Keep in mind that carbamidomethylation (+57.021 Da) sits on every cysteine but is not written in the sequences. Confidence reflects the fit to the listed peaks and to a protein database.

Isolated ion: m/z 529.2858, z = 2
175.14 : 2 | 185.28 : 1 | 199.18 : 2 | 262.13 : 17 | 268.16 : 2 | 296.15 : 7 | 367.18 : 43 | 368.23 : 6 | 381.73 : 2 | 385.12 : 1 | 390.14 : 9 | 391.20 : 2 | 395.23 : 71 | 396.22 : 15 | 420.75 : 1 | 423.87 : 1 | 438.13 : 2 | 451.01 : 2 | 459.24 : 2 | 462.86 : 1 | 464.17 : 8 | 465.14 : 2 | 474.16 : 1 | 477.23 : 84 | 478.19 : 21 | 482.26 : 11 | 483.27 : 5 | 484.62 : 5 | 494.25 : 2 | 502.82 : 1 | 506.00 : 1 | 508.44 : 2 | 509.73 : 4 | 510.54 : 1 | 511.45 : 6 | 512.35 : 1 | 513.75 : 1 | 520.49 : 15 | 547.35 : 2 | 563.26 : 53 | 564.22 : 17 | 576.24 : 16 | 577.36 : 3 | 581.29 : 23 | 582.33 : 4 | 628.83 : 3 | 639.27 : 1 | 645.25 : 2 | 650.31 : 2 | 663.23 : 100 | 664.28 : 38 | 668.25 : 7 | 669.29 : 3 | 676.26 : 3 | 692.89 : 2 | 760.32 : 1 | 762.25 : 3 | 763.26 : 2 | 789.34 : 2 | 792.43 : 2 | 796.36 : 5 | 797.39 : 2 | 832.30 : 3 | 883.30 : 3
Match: [-17.0265]-QALVSVSQSR
P(correct): 0.99
Modifications: cyclisation to pyroglutamate on the N-terminus | Molecular formula: C44H76N14O16 | Share of listed intensity explained: 86% | Cleavages seen: 8 of 9 | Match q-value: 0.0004 | Organism: Mus musculus | Stretches of unproven order: Q1-A2
What each peak is: 663.23 y6 | 477.23 y4 | 395.23 b4 | 563.26 b6-H2O | 367.18 a4 | 664.28 y6 13C | 581.29 b6 | 478.19 y4 13C | 262.13 y2 | 576.24 y5 | 520.49 prec-H2O++ | 396.22 b4 13C | 482.26 b5 | 390.14 y3 | 464.17 b5-H2O | 668.25 b7 | 296.15 b3 | 796.36 b8 | 483.27 b5 13C | 582.33 b6 13C | 883.30 b9 | 669.29 b7 13C | 577.36 y5 13C | 762.25 y7 | 175.14 y1 | 797.39 b8 13C | 268.16 a3 | 438.13 y8++ | 391.20 y3 13C

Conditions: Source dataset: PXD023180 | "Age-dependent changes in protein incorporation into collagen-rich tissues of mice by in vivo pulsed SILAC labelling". Sample source (organism): Mus musculus. The sample: treatment: pulsed SILAC heavy lysine diet. The protease here was trypsin. Peptide fragmentation: CID. The fragment scans are low resolution (about ±0.5 m/z).